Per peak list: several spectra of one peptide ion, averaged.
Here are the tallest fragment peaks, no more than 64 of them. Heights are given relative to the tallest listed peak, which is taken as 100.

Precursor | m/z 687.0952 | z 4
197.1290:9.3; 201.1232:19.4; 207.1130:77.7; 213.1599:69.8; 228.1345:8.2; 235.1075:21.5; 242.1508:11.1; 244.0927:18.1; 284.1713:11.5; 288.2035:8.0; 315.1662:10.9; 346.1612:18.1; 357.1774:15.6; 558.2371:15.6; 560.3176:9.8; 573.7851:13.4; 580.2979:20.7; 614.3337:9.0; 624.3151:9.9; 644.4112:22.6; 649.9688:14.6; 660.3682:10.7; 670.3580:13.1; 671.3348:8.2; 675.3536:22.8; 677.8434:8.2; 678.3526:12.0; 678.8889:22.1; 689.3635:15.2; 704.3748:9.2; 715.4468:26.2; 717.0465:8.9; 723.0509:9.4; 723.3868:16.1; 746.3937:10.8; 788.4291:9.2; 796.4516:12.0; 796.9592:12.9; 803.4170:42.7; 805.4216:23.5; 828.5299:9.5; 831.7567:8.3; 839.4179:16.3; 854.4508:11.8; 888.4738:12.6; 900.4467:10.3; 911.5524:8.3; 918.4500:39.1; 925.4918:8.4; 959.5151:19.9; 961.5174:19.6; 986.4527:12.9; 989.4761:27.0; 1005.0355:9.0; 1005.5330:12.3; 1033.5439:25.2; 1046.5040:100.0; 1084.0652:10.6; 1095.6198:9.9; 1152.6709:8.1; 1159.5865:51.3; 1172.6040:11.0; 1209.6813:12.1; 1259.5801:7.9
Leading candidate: SFQDTTGSGTGDLRGVIQHLDYLHK 0.90
Modifications: none
Elemental formula: C119H185N35O40
Monoisotopic mass: 2744.3518 Da
Cleavages seen: 11 of 24
Protein match: Trehalose-6-phosphate hydrolase (treC, P28904)
Residues: 20-44
Residues whose order the peaks leave open: S1-F2, Q3-T5, G9-D12, L13-Q18, Y22-L23, H24-K25
Peak identities:
| m/z | ion |
|---|---|
| 207.1130 | a(2) |
| 1033.5439 | y(19)^2 |
| 675.3536 | y(5) |
| 235.1075 | b(2) |
| 961.5174 | y(17)^2 |
| 723.3868 | y(20)^3 isotope |
| 689.3635 | y(19)^3 |
| 670.3580 | y(18)^3 |
| 796.9592 | y(13)^2 isotope |
| 1005.5330 | y(18)^2 isotope |
| 796.4516 | y(13)^2 |
| 284.1713 | y(2) |
| 1084.0652 | y(20)^2 |
| 560.3176 | y(4) |
| 723.0509 | y(20)^3 |
| 788.4291 | y(6) |
| 1005.0355 | y(18)^2 |
| 925.4918 | y(7) |

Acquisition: The sample was sourced from Escherichia coli. Spectra were acquired by HCD fragmentation.